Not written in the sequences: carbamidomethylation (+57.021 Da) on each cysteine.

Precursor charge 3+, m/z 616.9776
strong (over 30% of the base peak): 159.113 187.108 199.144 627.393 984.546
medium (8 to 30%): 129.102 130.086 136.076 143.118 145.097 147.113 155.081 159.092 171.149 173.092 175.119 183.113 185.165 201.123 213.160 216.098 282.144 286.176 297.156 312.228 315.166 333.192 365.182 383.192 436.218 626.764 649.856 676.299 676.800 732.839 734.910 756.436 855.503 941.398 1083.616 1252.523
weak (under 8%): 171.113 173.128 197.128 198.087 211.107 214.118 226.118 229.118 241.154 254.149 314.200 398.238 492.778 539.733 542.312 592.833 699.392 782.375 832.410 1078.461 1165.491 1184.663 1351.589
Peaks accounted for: y1-18 129.102 | y1-17 130.086 | immonium Y 136.076 | y1 147.113 | immonium W 159.092 | a2 159.113 | b2 187.108 | b3 286.176 | int. VVL 312.228 | y2 333.192 | y8^2+ 539.733 | y10^2+ 626.764 | y11^2+ 676.299 | y11^2+ M+1 676.800 | y12^2+ 732.839 | y13^2+ 782.375 | y7 941.398 | y8 1078.461 | y9 1165.491 | y10 1252.523 | y11 1351.589
Suggested sequence: SVVVLVSSHDDNTYWK [0.99]
Mods: none
Theoretical neutral mass: 1847.9054 Da
Error: +3.0 ppm
Matched intensity: 43%
Bond coverage: 10 of 15
Precursor neutral mass: 1847.911 Da

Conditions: The material is from Roseburia intestinalis L1-82. The enzyme used for digestion was trypsin. Peptides were fragmented with HCD and the spectra were recorded on Q Exactive.